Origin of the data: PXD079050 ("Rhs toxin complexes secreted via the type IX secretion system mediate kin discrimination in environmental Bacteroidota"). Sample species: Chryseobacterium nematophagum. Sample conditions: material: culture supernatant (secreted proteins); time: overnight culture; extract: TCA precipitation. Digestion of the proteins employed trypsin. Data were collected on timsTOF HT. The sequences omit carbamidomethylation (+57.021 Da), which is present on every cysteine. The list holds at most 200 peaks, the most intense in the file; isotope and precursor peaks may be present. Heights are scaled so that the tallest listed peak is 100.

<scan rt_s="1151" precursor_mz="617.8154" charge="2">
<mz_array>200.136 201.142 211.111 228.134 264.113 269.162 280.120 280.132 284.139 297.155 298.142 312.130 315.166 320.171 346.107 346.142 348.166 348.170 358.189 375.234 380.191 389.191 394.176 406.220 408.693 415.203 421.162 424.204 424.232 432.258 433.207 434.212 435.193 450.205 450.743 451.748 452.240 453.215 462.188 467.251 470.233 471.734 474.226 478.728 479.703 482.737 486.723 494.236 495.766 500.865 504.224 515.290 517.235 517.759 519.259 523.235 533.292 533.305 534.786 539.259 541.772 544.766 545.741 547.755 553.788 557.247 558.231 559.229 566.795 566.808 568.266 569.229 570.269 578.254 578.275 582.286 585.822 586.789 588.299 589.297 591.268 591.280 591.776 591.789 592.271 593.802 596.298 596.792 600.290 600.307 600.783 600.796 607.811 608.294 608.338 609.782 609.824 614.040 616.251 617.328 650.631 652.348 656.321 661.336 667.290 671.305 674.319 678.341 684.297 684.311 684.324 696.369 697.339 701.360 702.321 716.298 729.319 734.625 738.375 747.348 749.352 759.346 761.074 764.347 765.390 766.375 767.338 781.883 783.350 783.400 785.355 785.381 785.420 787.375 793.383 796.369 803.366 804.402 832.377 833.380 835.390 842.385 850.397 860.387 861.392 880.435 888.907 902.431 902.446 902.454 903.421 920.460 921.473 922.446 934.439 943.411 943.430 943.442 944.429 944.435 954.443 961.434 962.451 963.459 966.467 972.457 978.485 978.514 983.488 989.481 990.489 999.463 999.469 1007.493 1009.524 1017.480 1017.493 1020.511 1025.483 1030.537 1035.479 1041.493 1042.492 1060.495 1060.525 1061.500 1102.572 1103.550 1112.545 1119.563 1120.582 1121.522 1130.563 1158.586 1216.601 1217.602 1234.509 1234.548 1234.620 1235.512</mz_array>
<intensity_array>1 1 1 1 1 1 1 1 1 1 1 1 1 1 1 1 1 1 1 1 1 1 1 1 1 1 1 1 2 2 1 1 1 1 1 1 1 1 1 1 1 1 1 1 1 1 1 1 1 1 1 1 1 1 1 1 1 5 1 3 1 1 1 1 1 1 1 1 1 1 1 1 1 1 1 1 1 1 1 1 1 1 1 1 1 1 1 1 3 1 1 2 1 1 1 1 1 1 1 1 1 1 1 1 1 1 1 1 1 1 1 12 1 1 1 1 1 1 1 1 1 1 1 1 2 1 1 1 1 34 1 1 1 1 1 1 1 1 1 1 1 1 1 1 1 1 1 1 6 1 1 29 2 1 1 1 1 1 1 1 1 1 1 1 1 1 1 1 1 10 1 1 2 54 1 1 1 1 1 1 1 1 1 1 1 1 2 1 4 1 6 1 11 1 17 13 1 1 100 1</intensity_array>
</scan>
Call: NISHSYTGTVR [99%]
Precursor mass error: +4.9 ppm
Cleavages seen: 9 of 10
Species: Chryseobacterium nematophagum
Neutral mass: 1233.616 Da
Annotated peaks: b(2)-NH3 at 211.111, b(2) at 228.134, b(3)-H2O at 297.155, b(3)-NH3 at 298.142, int. SHS at 312.130, b(3) at 315.166, y(3) at 375.234, y(4) at 432.258, b(4)-H2O at 434.212, y(5)-H2O at 515.290, y(5) at 533.305, b(5) at 539.259, b(6)-H2O at 684.311, y(6) at 696.369, b(6) at 702.321, y(7)-H2O at 765.390, y(7)-NH3 at 766.375, y(7) at 783.400, b(7)-H2O at 785.355, b(7) at 803.366, b(8)-H2O at 842.385, b(8) at 860.387, b(8)+i at 861.392, y(8)-H2O at 902.446, y(8) at 920.460, b(9)-H2O at 943.430, b(9) at 961.434, y(9)-H2O at 989.481, y(9)-H2O+i at 990.489, y(9) at 1007.493, y(10)-H2O at 1102.572, y(10)-NH3 at 1103.550, y(10) at 1120.582, precursor at 1234.620